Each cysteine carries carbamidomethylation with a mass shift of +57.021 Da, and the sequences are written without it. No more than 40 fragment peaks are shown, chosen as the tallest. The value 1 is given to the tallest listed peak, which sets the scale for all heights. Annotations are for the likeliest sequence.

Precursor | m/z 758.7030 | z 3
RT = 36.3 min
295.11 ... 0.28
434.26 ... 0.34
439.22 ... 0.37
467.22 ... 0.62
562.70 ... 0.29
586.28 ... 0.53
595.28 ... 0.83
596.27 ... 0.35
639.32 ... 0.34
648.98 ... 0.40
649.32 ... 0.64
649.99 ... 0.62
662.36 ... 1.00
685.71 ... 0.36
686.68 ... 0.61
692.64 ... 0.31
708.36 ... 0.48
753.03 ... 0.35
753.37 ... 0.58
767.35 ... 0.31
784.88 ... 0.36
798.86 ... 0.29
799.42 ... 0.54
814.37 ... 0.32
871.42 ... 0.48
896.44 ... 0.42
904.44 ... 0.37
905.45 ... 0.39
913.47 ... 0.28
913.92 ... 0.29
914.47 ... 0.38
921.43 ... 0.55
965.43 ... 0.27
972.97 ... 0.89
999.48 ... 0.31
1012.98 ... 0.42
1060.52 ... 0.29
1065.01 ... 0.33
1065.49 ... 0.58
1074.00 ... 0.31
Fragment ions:
- 662.36: y6+
- 972.97: y16++
- 595.28: b5+
- 649.32: y16+++ M+1
- 467.22: b4+
- 686.68: y17+++
- 753.37: parent-NH3+++ M+1
- 799.42: y7+
- 586.28: y10-NH3++
- 871.42: b7+
- 708.36: b6+
- 896.44: y8-NH3+
- 648.98: y16+++
- 904.44: y15++
- 439.22: a4+
- 753.03: parent-NH3+++
- 434.26: y4+
- 999.48: b8+
- 1060.52: y9+
- 913.47: y8+
Proposed sequence: SELHQLYQSQFNHLDSLSK (confidence 0.99)
Chemical formula: C100H152N28O33
Precursor error: -9.0 ppm
Share of listed intensity explained: 58%
Bond coverage: 12 of 18
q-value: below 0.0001
Observed mass: 2273.087 Da

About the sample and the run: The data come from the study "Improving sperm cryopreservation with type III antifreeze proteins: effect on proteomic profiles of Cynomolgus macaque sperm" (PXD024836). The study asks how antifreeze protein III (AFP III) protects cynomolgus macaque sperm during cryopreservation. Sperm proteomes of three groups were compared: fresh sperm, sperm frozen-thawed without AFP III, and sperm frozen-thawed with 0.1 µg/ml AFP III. Conditions of this sample: organism: Macaca fascicularis; material: sperm. Protease used: trypsin. Run on timsTOF Pro.